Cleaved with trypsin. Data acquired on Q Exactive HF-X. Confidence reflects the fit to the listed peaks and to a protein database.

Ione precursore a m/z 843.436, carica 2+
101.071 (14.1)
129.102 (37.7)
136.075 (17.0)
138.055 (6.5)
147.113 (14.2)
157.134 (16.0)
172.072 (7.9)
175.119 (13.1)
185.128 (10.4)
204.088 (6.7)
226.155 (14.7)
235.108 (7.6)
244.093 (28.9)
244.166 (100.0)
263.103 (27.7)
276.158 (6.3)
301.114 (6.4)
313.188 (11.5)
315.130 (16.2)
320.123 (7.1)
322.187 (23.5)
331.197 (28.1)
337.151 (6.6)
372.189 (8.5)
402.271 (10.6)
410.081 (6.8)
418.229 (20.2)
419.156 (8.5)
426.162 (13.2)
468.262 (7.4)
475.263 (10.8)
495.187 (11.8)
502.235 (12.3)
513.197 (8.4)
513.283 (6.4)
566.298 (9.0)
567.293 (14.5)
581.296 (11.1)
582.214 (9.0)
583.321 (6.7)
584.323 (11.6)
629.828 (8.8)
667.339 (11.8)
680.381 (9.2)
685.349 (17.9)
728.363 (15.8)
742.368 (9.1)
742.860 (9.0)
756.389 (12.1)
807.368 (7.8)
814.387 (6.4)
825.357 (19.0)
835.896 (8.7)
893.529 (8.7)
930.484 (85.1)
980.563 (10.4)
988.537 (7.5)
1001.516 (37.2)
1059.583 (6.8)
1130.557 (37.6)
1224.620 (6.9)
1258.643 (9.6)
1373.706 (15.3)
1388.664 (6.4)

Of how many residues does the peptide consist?
A total of 15 residues.

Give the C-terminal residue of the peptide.
R, that is, arginine.

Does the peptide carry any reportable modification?
No, none to report.

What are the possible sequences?
AIQDKEAPMQVAQTR
Assignment confidence: very strong
Competing matches: none in contention

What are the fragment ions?
930.484 (y8+), 1130.557 (y10+), 1001.516 (y9+), 685.349 (b6+), 157.134 (a2+), 1373.706 (y12+), 101.071 (imm(Q)), 175.119 (y1+), 756.389 (b7+), 667.339 (b6-H2O+), 313.188 (b3+), 475.263 (y4+), 185.128 (b2+), 1258.643 (y11+), 742.368 (y13-H2O++), 742.860 (y13-NH3++), 629.828 (y11++), 372.189 (internal-QDK)